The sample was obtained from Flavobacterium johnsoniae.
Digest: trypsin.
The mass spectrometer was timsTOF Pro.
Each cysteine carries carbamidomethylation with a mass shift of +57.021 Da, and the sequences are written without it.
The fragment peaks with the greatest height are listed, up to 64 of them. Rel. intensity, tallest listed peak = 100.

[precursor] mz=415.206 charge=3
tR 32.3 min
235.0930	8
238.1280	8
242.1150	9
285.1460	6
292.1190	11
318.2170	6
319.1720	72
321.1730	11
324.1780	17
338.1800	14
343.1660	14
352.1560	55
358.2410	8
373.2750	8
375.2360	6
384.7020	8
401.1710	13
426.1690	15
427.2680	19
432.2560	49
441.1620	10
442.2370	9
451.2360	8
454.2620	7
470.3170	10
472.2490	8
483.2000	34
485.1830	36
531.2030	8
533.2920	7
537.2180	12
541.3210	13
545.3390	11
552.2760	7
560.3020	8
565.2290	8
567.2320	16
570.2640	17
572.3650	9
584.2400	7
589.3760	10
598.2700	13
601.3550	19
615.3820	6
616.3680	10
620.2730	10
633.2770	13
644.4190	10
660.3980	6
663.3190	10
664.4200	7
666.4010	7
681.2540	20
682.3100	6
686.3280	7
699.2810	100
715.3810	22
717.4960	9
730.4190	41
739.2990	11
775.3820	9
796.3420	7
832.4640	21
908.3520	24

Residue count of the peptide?
It has 11 residues.

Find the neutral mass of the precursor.
1242.596 Da = 3 × (m/z − 1.00728).

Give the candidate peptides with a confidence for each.
DVHMTDLISGR
Certainty: secure
Other candidates: none close

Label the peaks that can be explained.
699.2810 -> b6, 319.1720 -> y3, 352.1560 -> b3, 432.2560 -> y4, 485.1830 -> internal-HMTD, 483.2000 -> b4, 545.3390 -> y5